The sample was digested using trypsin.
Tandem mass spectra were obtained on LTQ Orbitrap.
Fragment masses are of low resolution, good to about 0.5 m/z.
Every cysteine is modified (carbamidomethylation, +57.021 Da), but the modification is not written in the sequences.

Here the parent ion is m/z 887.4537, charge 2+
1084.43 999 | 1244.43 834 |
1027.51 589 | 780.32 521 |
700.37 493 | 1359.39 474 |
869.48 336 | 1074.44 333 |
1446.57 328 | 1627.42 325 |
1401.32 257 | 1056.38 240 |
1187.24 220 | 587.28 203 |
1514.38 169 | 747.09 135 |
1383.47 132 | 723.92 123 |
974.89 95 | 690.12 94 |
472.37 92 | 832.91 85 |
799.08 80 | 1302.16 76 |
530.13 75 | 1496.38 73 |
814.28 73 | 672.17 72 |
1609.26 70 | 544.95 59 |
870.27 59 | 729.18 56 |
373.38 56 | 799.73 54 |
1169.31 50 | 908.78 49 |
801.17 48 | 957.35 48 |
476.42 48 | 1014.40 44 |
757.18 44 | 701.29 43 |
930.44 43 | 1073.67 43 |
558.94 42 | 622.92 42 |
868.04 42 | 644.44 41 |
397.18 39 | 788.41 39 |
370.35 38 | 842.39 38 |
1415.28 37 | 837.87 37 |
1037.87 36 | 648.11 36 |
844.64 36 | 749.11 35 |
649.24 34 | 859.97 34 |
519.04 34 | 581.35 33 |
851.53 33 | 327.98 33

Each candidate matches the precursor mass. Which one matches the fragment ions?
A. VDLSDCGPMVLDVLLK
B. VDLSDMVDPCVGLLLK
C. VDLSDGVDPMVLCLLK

The answer is A, VDLSDCGPMVLDVLLK.

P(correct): 99%
Annotation: 327.98 -> b3, 397.18 -> b4-H2O, 472.37 -> y4, 530.13 -> b5, 587.28 -> y5, 622.92 -> y11²⁺, 672.17 -> b6-H2O, 690.12 -> b6, 700.37 -> y6, 701.29 -> y6 13C, 723.92 -> y13²⁺, 729.18 -> b7-H2O, 747.09 -> b7, 780.32 -> y14²⁺, 799.08 -> y7, 837.87 -> y15²⁺, 930.44 -> y8, 957.35 -> b9-H2O, 1027.51 -> y9, 1056.38 -> b10-H2O, 1074.44 -> b10, 1084.43 -> y10, 1169.31 -> b11-H2O, 1187.24 -> b11, 1244.43 -> y11, 1359.39 -> y12, 1383.47 -> b13-H2O, 1401.32 -> b13, 1446.57 -> y13, 1496.38 -> b14-H2O, 1514.38 -> b14, 1627.42 -> b15